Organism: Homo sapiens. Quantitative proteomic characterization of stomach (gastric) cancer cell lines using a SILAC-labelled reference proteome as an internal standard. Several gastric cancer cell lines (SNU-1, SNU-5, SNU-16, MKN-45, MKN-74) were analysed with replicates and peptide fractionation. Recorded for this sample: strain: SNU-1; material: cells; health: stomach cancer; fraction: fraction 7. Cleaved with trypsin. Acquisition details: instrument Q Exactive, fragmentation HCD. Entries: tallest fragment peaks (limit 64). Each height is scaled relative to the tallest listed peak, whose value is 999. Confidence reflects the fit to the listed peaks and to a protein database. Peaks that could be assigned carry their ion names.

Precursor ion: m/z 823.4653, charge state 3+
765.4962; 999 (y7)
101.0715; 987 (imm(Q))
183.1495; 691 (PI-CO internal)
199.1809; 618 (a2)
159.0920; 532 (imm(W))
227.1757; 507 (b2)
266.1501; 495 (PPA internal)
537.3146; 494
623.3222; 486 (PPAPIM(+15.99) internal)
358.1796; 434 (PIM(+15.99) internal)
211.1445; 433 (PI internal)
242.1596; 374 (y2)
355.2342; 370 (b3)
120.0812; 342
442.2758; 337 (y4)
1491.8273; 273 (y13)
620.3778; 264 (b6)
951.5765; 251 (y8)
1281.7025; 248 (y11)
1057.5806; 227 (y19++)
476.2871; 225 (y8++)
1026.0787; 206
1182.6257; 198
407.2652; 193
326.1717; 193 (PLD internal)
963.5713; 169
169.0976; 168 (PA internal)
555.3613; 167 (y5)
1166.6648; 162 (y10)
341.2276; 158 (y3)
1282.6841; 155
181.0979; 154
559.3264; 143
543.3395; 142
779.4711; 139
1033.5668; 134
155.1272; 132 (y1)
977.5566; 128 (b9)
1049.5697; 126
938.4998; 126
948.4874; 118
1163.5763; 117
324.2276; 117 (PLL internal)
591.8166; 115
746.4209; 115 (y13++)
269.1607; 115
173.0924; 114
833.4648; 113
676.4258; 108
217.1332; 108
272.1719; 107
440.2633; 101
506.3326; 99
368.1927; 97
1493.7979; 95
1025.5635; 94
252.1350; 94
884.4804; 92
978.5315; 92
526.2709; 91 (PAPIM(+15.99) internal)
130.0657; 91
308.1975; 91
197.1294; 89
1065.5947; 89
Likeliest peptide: LLQPPAPIM(+15.99)PLDTNWPLLTVSK(+8.01) (prob. 0.99)
Theoretical neutral mass: 2467.3640 Da
Mass error: +4.1 ppm
Bond coverage: 13 of 21
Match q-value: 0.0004
Protein: Coatomer subunit alpha (COPA, P53621)
Stretches of unproven order: P4-A6, P7-M9, P10-L11, T13-N14, P16-L17